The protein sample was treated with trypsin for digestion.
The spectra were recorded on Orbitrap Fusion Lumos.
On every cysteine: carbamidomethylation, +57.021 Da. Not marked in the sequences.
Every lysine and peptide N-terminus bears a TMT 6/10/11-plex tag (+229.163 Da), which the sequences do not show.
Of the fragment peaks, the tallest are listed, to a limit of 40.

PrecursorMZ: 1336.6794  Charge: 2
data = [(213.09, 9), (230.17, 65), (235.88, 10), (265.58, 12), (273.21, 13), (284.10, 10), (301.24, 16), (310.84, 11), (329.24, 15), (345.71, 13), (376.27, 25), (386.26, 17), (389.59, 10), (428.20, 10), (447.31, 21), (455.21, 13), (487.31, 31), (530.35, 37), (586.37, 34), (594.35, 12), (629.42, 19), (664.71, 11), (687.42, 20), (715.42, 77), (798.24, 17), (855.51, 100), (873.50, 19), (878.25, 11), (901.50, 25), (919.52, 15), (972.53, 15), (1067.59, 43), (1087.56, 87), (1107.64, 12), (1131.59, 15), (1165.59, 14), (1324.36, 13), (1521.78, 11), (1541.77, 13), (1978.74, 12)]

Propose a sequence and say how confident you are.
{"VGTVEWADPIEDPDPEVM(ox)AK": "98%"}

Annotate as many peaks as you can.
376.27 -> y1+ +K; 447.31 -> y2+ +A; 594.35 -> y3+ +M(ox); 919.52 -> y6+ +PEV; 1131.59 -> y8+ +PD; 329.24 -> b1+ +V; 386.26 -> b2+ +G; 487.31 -> b3+ +T; 586.37 -> b4+ +V; 715.42 -> b5+ +E; 901.50 -> b6+ +W; 972.53 -> b7+ +A; 1087.56 -> b8+ +D; 1541.77 -> b12+; 530.35 -> y3-CH4SO+; 629.42 -> y4-CH4SO+; 855.51 -> y6-CH4SO+; 1067.59 -> y8-CH4SO+; 301.24 -> a1+; 687.42 -> a5+; 873.50 -> a6+; 213.09 -> int(DP); 455.21 -> int(DPIE); 230.17 -> whole tag

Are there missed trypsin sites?
The peptide contains none.

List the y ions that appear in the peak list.
y1, y2, y3, y6 and y8.